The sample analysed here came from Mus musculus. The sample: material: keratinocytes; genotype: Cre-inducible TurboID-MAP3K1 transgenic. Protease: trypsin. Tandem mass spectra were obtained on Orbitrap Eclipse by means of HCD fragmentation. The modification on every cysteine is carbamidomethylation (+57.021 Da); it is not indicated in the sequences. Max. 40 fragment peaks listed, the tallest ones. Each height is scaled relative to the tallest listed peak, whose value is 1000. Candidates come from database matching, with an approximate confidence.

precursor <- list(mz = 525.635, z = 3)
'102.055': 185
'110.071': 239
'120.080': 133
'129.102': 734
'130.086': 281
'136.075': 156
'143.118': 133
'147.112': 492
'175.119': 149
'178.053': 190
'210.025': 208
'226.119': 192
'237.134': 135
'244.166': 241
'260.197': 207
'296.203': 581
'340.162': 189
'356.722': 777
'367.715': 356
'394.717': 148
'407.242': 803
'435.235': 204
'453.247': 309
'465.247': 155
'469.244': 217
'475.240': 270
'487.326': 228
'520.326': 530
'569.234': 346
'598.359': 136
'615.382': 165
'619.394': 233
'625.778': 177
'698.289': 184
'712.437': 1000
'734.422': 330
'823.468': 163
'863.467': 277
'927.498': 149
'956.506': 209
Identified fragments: 147.112 y1 +K, 260.197 y2 +I, 487.326 y4 +NL, 244.166 y4^2, 615.382 y5 +Q, 712.437 y6 +P, 356.722 y6^2, 956.506 y8 +DE, 407.242 b3 +(+27.99)-LKH, 520.326 b4 +L, 619.394 b5 +V, 734.422 b6 +D, 367.715 b6^2, 863.467 b7 +E, 129.102 y1-H2O, 130.086 y1-NH3, 598.359 y5-NH3, 823.468 y7-H2O, 226.119 int(PQ), 340.162 int(PQN), 453.247 int(PQNL), 465.247 int(HLVD), 102.055 imm(E), 110.071 imm(H)
Sequences that fit:
1) (+27.99)-LKHLVDEPQNLIK [0.85]
2) something unlisted [0.15]
PTMs: formylation on the N-terminus | Chemical formula: C71H119N19O21 | Intensity explained: 71% | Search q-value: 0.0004 | Protein match: Albumin (ALB, P02769) | Residues: 400-412 | Neutral mass: 1573.883 Da | Residues the ladder does not order: L1-H3, N10-L11